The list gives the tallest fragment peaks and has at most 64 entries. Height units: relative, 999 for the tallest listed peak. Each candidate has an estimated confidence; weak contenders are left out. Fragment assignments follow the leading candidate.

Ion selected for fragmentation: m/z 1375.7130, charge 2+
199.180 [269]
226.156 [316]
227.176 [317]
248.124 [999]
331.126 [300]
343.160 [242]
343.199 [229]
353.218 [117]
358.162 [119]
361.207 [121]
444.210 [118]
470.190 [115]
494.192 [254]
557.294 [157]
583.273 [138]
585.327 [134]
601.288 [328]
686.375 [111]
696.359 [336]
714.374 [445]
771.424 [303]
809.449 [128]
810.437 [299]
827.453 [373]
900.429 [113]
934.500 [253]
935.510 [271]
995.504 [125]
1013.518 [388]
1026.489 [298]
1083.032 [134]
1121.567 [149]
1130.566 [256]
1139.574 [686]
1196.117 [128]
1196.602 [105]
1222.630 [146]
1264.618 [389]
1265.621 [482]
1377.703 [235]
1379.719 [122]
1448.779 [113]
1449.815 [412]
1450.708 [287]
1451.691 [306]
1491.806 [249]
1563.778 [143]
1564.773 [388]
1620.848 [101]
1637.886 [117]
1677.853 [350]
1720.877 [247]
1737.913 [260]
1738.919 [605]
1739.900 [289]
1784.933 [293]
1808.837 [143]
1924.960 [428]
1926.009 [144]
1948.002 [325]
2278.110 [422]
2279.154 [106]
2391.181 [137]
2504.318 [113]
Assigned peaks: 248.12 is y(2) +TQ; 361.21 is y(3) +L; 1737.91 is y(15); 227.18 is b(2) +LI; 585.33 is b(6); 714.37 is b(7) +E; 827.45 is b(8) +I; 1013.52 is b(10) +GE; 343.20 is y(3)-H2O; 1720.88 is y(15)-NH3; 353.22 is b(4)-H2O; 696.36 is b(7)-H2O; 809.45 is b(8)-H2O; 995.50 is b(10)-H2O; 810.44 is b(16)-NH3^2; 1130.57 is b(21)-NH3^2; 199.18 is a(2); 686.38 is a(7); 331.13 is internal-TND; 343.16 is internal-NDL; 358.16 is internal-DEI; 444.21 is internal-TNDL; 494.19 is internal-YTND
Shortlist: {"LIGSVDEIGEPKPISTFYTNDLLTQ": "90%"}
Mods: none
Molecular formula: C124H196N28O42
Theoretical neutral mass: 2749.4062 Da
Precursor mass error: +1.9 ppm
Intensity explained: 37%
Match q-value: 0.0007
Observed mass: 2749.411 Da
Order not fixed by the main ion series: G3-D6, G9-E10, P11-L22, T24-Q25

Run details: The sample was digested using trypsin. The mass spectrometer used for acquisition was Q Exactive.